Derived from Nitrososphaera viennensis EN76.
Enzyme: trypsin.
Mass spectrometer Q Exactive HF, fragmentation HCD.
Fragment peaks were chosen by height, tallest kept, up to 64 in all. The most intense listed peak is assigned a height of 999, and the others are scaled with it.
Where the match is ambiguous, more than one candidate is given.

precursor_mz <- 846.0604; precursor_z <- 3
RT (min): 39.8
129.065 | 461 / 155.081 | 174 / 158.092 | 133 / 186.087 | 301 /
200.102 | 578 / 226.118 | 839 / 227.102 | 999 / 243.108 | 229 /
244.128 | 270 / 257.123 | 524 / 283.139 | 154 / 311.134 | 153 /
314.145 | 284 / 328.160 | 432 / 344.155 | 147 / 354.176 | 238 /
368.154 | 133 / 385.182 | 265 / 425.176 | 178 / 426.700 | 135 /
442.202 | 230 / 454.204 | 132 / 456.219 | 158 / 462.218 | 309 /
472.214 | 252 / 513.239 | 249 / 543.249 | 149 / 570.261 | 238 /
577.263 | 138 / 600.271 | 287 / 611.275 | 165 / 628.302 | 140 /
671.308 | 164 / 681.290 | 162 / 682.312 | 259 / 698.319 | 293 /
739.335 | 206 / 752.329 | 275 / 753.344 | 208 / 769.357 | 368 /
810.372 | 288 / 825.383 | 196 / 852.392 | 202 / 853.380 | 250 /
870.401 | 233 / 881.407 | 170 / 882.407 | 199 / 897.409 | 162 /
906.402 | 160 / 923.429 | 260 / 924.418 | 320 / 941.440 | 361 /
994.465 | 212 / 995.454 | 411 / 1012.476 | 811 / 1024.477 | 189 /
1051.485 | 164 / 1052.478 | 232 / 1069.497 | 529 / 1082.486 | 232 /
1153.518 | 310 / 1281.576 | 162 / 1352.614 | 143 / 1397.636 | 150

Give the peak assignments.
244.13 = y_2 +QP; 628.30 = y_8; 186.09 = b_2 +NA; 243.11 = b_3 +G; 314.15 = b_4 +A; 442.20 = b_5 +Q; 570.26 = b_6 +Q; 698.32 = b_7 +Q; 769.36 = b_8 +A; 870.40 = b_9 +T; 941.44 = b_10 +A; 1012.48 = b_11 +A; 1069.50 = b_12 +G; 1397.64 = b_16; 226.12 = y_2-H2O; 227.10 = y_2-NH3; 354.18 = y_4-H2O; 611.28 = y_8-NH3; 897.41 = y_11-NH3; 1024.48 = y_12-H2O; 1352.61 = y_16-H2O; 425.18 = b_5-NH3; 681.29 = b_7-NH3; 752.33 = b_8-NH3; 852.39 = b_9-H2O; 853.38 = b_9-NH3; 923.43 = b_10-H2O; 924.42 = b_10-NH3; 994.47 = b_11-H2O; 995.45 = b_11-NH3; 1051.49 = b_12-H2O; 1052.48 = b_12-NH3; 158.09 = a_2; 129.07 = internal AG; 155.08 = internal GP; 200.10 = internal AQ; 257.12 = internal QQ; 283.14 = internal GPQ; 328.16 = internal AQQ; 344.16 = internal QASG; 385.18 = internal QQQ; 456.22 = internal AQQQ

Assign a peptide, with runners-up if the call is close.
{"NAGAQQQATAAGPSSGPQQASGGAAGAQP": "99%"}

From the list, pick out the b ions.
b2, b3, b4, b5, b6, b7, b8, b9, b10, b11, b12 and b16.

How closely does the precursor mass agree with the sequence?
By calculation the m/z is 846.0639, which means an error of -4.1 ppm.